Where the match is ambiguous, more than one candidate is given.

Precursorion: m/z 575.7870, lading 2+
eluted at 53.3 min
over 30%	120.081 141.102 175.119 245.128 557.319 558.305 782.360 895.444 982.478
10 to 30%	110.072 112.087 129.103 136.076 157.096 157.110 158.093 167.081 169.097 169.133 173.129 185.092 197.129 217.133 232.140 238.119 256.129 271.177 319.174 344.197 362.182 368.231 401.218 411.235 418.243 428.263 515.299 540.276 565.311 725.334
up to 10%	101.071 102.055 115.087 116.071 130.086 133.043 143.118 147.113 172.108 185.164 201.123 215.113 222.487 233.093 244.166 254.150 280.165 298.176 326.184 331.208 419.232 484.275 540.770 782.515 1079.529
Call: APSLGC(cam)FVGSR [99%]
Matched intensity: 61%
From protein: Translocator protein (TSPO, P30536)
Residues: 14-24
Species: Homo sapiens
Observed mass: 1149.559 Da
Fragment ions:
175.12,y1
782.36,y7
982.48,y9
245.13,y2-NH3
120.08,immonium F
141.10,a2
895.44,y8
169.10,b2
185.09,PS internal
129.10,VG-CO internal
418.24,y4
173.13,SL-CO internal
256.13,b3
238.12,b3-H2O
725.33,y6
112.09,immonium R-NH3
158.09,y1-NH3
157.10,VG internal
565.31,y5
319.17,y3
540.28,y10^2
157.11,y1-H2O
167.08,PS-H2O internal
401.22,y4-NH3
133.04,immonium C(cam)
201.12,SL internal
280.17,PSL-H2O internal
298.18,PSL internal
1079.53,y10

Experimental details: Biological source: Homo sapiens. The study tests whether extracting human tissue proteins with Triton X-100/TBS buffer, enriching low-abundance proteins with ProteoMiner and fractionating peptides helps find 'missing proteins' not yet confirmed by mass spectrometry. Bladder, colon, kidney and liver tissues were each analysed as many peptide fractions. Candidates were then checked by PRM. The technique used to fragment the peptides was HCD.